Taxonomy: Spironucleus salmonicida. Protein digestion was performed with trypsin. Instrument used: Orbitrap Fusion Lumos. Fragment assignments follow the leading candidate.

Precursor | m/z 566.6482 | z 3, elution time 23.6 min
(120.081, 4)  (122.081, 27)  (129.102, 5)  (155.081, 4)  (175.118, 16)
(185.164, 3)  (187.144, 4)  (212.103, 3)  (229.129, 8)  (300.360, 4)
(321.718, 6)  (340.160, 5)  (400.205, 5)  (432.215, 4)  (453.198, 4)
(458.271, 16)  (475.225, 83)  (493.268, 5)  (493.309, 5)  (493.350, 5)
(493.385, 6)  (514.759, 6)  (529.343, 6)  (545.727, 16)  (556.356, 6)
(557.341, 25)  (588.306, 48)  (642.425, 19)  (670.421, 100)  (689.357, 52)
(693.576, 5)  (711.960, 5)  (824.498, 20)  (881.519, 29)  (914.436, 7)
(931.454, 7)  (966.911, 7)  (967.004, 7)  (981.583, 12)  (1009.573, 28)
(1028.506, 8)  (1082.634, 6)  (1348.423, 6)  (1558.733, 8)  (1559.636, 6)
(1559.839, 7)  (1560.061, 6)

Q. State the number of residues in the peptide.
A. 16 residues long.

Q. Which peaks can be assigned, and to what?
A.
175.118  y1
475.225  y4
588.306  y5
689.357  y6
931.454  y9
1028.506  y10
514.759  y10²⁺
458.271  b4
557.341  b5
670.421  b6
824.498  b8
881.519  b9
1009.573  b10
400.205  y7-H2O²⁺
914.436  y9-NH3
529.343  a5
642.425  a6
981.583  a10
155.081  int PG
212.103  int PGG
340.160  int PGGQ

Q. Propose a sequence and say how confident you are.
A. TSLRVIPGGQTIGNER
Confidence in the match: confident
Also possible: none

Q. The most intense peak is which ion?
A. That's b6 at m/z 670.421, in other words the first 6 residues (TSLRVI), charge 1+.

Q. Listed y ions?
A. y1, y4, y5, y6, y9 and y10.

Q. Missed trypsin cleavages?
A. 1, namely after R4.

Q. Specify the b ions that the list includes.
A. b4, b5, b6, b8, b9 and b10.